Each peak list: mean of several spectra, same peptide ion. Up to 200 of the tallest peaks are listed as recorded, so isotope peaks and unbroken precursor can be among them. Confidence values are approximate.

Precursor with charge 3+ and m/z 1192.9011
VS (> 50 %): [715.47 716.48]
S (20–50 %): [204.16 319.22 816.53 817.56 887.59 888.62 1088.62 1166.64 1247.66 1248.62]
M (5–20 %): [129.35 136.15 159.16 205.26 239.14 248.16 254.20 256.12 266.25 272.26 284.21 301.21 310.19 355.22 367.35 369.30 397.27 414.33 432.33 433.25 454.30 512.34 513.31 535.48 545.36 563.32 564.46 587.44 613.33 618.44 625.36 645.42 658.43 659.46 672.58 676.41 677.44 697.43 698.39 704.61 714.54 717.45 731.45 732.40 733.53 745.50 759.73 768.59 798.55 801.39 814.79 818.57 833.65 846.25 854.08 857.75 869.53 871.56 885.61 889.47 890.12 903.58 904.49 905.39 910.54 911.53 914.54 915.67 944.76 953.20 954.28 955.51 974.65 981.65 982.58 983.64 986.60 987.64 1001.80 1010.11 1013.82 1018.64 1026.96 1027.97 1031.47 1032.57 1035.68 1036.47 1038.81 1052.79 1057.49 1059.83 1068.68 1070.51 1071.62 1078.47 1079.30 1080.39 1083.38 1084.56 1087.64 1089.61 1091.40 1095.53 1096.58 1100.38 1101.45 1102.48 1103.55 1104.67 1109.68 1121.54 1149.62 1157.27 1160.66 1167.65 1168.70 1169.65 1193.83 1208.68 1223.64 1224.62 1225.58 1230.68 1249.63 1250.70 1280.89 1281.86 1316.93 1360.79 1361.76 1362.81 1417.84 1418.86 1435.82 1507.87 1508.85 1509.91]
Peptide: HTAPGVLSM(+15.99)ANAGPNTN(+0.98)GSQFFIC(+57.02)TVATPWLDGK
Posterior probability: 40%
Alternatives: HTAPGVLSM(+15.99)AN(+0.98)AGPNTNGSQFFIC(+57.02)TVATPWLDGK (confidence 40%); HTAPGVLSM(+15.99)ANAGPN(+0.98)TNGSQFFIC(+57.02)TVATPWLDGK (confidence 15%); HTAPGVLSM(+15.99)ANAGPNTNGSQ(+0.98)FFIC(+57.02)TVATPWLDGK (confidence 5%)
Labelled peaks for the first candidate:
ion	m/z
immonium W	159.16
y2	204.16
b2	239.14
y3-H2O	301.21
b3	310.19
y3	319.22
y4-H2O	414.33
y4	432.33
y4 13C	433.25
b6-H2O	545.36
b6	563.32
y5	618.44
b7-H2O	658.43
b7	676.41
y6-H2O	697.43
y6	715.47
y6 13C	716.48
b8-H2O	745.50
y7	816.53
y8-H2O	869.53
y8	887.59
y8 13C	888.62
b9	910.54
b10	981.65
y9	986.60
b21++	1035.68
y10	1087.64
b11	1095.53
b12-NH3	1149.62
b12	1166.64
b12 13C	1167.65
b13	1223.64
y11-NH3	1230.68
y11	1247.66
y11 13C	1248.62
y12	1360.79
y13 or y28++	1507.87

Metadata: Species sampled: Zea mays. Fragmentation type: HCD. Fragments were measured at unit resolution, so match them within 0.5 m/z.